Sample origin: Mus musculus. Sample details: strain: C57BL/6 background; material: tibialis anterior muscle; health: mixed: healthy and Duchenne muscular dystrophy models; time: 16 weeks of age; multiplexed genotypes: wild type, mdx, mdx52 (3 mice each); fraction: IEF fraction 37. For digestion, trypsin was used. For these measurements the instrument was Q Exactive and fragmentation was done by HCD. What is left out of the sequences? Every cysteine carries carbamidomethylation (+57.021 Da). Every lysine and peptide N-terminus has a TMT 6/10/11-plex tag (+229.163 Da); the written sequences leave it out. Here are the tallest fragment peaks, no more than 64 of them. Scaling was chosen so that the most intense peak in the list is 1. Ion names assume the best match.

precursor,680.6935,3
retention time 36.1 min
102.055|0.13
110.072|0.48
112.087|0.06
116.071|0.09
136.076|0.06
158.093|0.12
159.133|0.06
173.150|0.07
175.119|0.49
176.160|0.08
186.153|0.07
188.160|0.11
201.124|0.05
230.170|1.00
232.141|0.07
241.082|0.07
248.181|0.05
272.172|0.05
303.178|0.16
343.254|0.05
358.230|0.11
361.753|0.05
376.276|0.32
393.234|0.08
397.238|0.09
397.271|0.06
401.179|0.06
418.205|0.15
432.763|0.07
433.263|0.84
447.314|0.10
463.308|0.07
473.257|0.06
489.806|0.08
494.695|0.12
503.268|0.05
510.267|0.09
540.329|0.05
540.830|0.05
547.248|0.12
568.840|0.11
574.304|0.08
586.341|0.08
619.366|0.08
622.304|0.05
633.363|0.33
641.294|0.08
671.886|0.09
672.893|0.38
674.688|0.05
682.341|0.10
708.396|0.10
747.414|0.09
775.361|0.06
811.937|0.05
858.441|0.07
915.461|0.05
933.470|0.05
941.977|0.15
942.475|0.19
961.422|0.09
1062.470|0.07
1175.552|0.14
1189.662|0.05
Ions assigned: 175.119 y1 +R, 418.205 y3 +NE, 547.248 y4 +E, 775.361 y6 +VE, 961.422 y8 +GE, 1062.470 y9 +T, 1175.552 y10 +L, 393.234 b1 +Y, 433.263 b3²⁺ +KD, 489.806 b4²⁺ +L, 540.329 b5²⁺ +T, 568.840 b6²⁺ +G, 633.363 b7²⁺ +E, 747.414 b9²⁺ +VE, 811.937 b10²⁺ +E, 158.093 y1-NH3, 401.179 y3-NH3, 674.688 prec-H2O³⁺, 102.055 E immonium, 112.087 R-NH3 immonium, 136.076 Y immonium, 230.170 cleaved tag, 540.830 b5²⁺ 13C
Interpretation: YKDLTGEVEENER
Certainty: 99%
Alternatives: none found
Chemical formula: C82[13C]8H144N20[15N]2O31; Monoisotopic mass: 2039.0577 Da; Share of listed intensity explained: 50%; Bonds covered: 9 of 12; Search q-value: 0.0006; Protein: Synergin gamma (Synrg, Q5SV85)